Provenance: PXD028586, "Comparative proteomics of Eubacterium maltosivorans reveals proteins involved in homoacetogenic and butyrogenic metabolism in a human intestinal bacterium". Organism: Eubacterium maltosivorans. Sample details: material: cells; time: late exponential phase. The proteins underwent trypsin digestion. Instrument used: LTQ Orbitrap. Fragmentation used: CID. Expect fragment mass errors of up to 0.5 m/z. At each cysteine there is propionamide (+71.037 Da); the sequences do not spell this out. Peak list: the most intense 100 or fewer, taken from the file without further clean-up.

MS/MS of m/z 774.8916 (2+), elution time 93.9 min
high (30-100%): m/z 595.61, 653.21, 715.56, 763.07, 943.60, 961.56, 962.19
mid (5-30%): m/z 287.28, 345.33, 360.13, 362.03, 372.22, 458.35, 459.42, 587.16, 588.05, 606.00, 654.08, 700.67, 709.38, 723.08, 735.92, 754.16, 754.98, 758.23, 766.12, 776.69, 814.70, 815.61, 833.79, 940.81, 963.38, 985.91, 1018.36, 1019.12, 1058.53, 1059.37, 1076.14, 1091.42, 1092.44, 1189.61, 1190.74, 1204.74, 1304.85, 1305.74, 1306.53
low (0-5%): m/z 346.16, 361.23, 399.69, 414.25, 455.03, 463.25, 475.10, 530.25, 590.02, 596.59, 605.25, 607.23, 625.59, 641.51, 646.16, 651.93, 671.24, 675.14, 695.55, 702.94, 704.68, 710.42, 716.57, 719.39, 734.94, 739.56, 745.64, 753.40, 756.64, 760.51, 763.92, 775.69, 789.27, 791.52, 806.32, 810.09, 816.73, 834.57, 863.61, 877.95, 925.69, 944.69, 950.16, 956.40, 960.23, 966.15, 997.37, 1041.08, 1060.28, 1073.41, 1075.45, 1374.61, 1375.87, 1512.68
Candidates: {"MIDMDEVKEIGLR": "firm, 99%"}
Calculated monoisotopic mass: 1547.7688 Da; Matched intensity: 61%; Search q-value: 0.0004; Species: Eubacterium maltosivorans; Observed mass: 1547.769 Da; Order taken from the database: G11-L12
Peak identities: 345.33 [y3]; 360.13 [b3]; 361.23 [b3+i]; 458.35 [y4]; 459.42 [y4+i]; 463.25 [a4]; 587.16 [y5]; 588.05 [y5+i]; 595.61 [y10²⁺]; 653.21 [y11²⁺]; 709.38 [y12²⁺]; 715.56 [y6]; 716.57 [y6+i]; 766.12 [p-H2O²⁺]; 814.70 [y7]; 815.61 [y7+i]; 925.69 [y8-H2O]; 943.60 [y8]; 944.69 [y8+i]; 962.19 [b8]; 963.38 [b8+i]; 1058.53 [y9]; 1059.37 [y9+i]; 1073.41 [b9-H2O]; 1091.42 [b9]; 1092.44 [b9+i]; 1189.61 [y10]; 1204.74 [b10]; 1304.85 [y11]; 1305.74 [y11+i]; 1374.61 [b12]